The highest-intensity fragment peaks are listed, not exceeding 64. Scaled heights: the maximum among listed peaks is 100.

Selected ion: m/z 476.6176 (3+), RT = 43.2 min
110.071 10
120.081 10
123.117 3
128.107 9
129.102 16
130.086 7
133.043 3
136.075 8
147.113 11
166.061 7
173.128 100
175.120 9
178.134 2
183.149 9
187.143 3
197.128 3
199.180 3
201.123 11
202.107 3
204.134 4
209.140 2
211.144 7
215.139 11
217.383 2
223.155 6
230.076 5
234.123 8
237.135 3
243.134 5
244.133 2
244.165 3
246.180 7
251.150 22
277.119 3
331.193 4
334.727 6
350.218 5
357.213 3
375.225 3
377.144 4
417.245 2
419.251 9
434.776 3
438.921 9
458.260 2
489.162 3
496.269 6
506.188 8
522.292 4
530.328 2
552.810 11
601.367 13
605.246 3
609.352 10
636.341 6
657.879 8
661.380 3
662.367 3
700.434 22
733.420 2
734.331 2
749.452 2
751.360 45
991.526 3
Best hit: LPLLSKDNRFPK (99%)
Monoisotopic mass: 1426.8296 Da
Precursor error: +0.9 ppm
Intensity explained: 23%
Bonds covered: 7 of 11
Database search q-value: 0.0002
Protein: Creatine kinase U-type, mitochondrial (Ckmt1, P30275)
Protein positions: 333-344
Observed mass: 1426.831 Da
Stretches of unproven order: S5-D7, N8-F10
Fragment assignments: y1 147.113, y2 244.165, y5 661.380, y5(2+) 331.193, y8 991.526, y8(2+) 496.269, y9(2+) 552.810, y10(2+) 609.352, y11(2+) 657.879, y11(3+) 438.921, b2 211.144, y1-H2O 129.102, y1-NH3 130.086, b7-H2O 749.452, a2 183.149, immonium F 120.081

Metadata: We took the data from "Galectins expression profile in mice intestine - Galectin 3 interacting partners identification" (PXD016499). The sample comes from Mus musculus. Protease for the digest: trypsin. Fragmentation | HCD.